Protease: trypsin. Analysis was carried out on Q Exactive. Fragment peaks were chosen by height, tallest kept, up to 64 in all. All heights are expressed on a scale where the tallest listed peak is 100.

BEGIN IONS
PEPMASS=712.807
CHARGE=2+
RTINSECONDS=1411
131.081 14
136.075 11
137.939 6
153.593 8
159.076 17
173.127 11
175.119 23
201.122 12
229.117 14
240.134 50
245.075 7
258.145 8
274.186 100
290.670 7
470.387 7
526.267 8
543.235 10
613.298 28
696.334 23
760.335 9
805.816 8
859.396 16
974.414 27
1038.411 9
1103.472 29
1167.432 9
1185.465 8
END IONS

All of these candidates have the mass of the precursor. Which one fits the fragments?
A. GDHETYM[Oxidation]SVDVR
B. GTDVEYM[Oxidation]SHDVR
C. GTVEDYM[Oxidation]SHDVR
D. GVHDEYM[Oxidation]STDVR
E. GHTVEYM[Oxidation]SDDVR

(C)
Matched b and y ions per candidate: 2 for A, 6 for B, 8 for C, 2 for D and 2 for E.

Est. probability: 0.99
Peak identities:
131.081	a2
136.075	Y immonium
159.076	b2
173.127	int TV-CO
175.119	y1
201.122	int TV
229.117	int VE
240.134	b3-H2O
245.075	int ED
258.145	b3
274.186	y2
526.267	y4
613.298	y5
696.334	y6-CH4SO
760.335	y6
859.396	y7-CH4SO
1038.411	y8
1103.472	y9-CH4SO